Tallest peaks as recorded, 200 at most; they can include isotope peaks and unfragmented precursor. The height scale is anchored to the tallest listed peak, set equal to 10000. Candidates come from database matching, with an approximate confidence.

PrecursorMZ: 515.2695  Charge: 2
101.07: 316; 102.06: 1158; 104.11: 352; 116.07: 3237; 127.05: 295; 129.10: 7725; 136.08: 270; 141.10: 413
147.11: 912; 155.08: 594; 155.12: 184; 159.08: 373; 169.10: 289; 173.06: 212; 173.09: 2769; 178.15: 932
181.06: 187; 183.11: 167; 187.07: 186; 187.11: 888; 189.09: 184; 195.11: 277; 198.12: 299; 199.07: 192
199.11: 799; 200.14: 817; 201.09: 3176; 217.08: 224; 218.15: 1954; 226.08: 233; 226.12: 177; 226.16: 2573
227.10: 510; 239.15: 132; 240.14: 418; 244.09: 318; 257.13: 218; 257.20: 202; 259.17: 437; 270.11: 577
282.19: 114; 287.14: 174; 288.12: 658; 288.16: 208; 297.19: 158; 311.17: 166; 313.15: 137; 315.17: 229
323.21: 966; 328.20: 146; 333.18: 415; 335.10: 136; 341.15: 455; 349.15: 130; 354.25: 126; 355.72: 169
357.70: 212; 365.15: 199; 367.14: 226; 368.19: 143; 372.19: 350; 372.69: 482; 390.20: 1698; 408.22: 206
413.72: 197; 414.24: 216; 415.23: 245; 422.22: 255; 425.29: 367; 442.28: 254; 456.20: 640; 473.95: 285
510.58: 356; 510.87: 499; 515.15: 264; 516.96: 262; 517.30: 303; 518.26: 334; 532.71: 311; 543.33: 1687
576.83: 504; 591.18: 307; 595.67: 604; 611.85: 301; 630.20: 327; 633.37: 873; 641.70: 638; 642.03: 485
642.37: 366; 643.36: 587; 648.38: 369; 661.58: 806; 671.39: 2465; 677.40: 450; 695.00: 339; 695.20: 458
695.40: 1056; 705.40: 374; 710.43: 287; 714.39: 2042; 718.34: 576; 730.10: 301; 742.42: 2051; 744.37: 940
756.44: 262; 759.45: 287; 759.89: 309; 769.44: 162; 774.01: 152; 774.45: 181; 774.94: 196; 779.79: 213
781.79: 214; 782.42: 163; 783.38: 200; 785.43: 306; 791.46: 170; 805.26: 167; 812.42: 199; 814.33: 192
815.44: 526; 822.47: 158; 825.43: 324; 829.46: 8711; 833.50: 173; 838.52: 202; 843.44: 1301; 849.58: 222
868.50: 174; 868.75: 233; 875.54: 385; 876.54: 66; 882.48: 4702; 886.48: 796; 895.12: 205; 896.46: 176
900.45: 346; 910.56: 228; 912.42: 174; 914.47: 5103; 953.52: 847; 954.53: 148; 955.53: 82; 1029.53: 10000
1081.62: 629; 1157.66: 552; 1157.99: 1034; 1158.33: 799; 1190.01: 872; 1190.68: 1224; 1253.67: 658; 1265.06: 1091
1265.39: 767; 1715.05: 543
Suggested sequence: AESAQTRVAP, firm, 99%
Elemental formula: C42H72N14O16
Mass error: -0.6 ppm
Bond coverage: 8 of 9
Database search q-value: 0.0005
From protein: A-kinase anchor protein 8 (AKAP8, O43823)
Location: 660-669
Observed mass: 1028.524 Da
Residues the ladder does not order: A1-E2
Matched peaks: 101.07 [imm. Q] | 102.06 [imm. E] | 116.07 [y1] | 169.10 [y2-H2O] | 173.09 [a2] | 187.11 [y2] | 201.09 [b2] | 270.11 [b3-H2O] | 287.14 [SAQ internal] | 288.12 [b3] | 341.15 [b4-H2O] | 372.69 [b7^2] | 415.23 [y8^2] | 422.22 [b8^2] | 442.28 [y4] | 543.33 [y5] | 671.39 [y6] | 742.42 [y7] | 744.37 [b7] | 815.44 [a8] | 825.43 [b8-H2O] | 829.46 [y8] | 843.44 [b8] | 886.48 [a9] | 896.46 [b9-H2O] | 914.47 [b9] | 1029.53 [parent]

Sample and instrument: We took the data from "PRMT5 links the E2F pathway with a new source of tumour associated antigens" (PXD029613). Source organism: Homo sapiens. The workflow contained no protease digestion step. The measurements were made on Orbitrap Fusion Lumos.